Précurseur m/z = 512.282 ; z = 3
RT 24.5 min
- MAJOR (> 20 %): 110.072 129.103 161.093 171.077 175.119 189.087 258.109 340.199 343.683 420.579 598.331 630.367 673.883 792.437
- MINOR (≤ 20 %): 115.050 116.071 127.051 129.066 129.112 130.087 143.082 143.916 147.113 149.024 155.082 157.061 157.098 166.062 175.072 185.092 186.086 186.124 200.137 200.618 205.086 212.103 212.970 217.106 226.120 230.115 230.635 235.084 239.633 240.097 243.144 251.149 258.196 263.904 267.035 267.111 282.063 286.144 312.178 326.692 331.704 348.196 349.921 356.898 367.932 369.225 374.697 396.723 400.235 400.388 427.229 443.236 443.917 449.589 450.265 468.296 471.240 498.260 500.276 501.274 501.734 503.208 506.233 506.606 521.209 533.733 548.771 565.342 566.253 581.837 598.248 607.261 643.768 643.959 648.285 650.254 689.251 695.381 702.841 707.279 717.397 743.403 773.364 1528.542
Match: TSSPGGKKPPPTPQR [0.99]
Monoisotopic mass: 1533.8263 Da | Explained intensity: 44% | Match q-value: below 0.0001 | Protein: Ras-associated and pleckstrin homology domains-containing protein 1 (RAPH1, Q70E73) | Organism: Homo sapiens | Order taken from the database: G5-K8, P13-Q14
Identified fragments:
mz,ion
129.112,imm R
161.093,a2
171.077,b2-H2O
175.119,y1
189.087,b2
200.618,y3++
212.103,internal-PGG
243.144,internal-GGK
258.109,b3-H2O
340.199,internal-PGGK
348.196,y6++
396.723,y7++
400.235,y3
420.579,y12+++
449.589,y13+++
468.296,internal-PGGKK
501.274,y4
506.606,precursor-NH3+++
565.342,internal-PGGKKP
581.837,y11++
598.331,y5
630.367,y12++
673.883,y13++
695.381,y6
717.397,y14++
743.403,b8
792.437,y7

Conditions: The study covers Homo sapiens and Mus musculus. Proteins were digested with trypsin. Note that the instrument was Q Exactive.